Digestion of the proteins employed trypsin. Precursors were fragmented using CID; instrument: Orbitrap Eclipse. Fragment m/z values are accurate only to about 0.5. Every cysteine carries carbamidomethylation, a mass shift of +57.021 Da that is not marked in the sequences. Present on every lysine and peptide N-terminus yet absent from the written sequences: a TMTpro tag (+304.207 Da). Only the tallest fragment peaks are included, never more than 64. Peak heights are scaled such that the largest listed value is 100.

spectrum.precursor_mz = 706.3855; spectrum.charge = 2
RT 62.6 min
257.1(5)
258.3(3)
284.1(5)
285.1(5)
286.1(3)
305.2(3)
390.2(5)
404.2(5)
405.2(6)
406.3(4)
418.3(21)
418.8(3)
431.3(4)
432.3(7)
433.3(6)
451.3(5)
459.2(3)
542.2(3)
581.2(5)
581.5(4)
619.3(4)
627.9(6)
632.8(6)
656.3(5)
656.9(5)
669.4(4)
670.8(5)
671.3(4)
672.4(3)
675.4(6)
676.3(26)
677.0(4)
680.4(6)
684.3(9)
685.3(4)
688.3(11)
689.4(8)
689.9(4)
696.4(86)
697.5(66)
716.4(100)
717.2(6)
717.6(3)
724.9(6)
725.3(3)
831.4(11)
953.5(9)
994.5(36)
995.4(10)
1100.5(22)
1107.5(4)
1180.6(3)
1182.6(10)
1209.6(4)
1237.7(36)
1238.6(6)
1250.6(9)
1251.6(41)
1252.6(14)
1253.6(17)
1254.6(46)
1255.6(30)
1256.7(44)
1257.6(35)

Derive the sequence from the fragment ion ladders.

A neutral mass of 1410.756 Da follows from the precursor at m/z 706.3855 with charge 2+.

Start at 19.018 (water plus a proton) and follow the y series from the C-terminus:
y? 459.2: +440.2 = a gap of unknown composition
y? 716.4: +257.2 = a gap that could be A + W, or C(+57.02) + P, or E + Q, or R + T
y? 831.4: +115.0 = D
y? 994.5: +163.1 = Y
Beyond the last y ion, up to the whole peptide (MH+): 417.3 = L/I with the terminal +304.21

b ladder (N-terminus first), start = proton (1.007):
b1 418.3: +417.3 = L/I with the terminal +304.21
b3 696.4: +278.1 = a gap that could be D + Y, or F + M, or M + M(+15.99)
b? 953.5: +257.1 = a gap that could be A + W, or C(+57.02) + P, or E + Q, or R + T
b? 1100.5: +147.0 = F
b? 1237.7: +137.2 = H
End of the b ladder to MH+ - H2O: 156.1 = R

These singly charged ions give only part of the sequence: LYD[257.1 Da]FHR. Read L as L or I.

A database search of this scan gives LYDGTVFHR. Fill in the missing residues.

- GTV: calculated 257.138, observed 257.1
The whole peptide comes to 1410.758 Da, against 1410.756 measured.

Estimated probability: 0.99
Explained peaks:
- 390.2: a(1)+
- 418.3: b(1)+
- 459.2: y(3)+
- 696.4: b(3)+
- 716.4: y(6)+
- 831.4: y(7)+
- 953.5: b(6)+
- 994.5: y(8)+
- 995.4: y(8)+ isotope
- 1100.5: b(7)+
- 1237.7: b(8)+
- 1238.6: b(8)+ isotope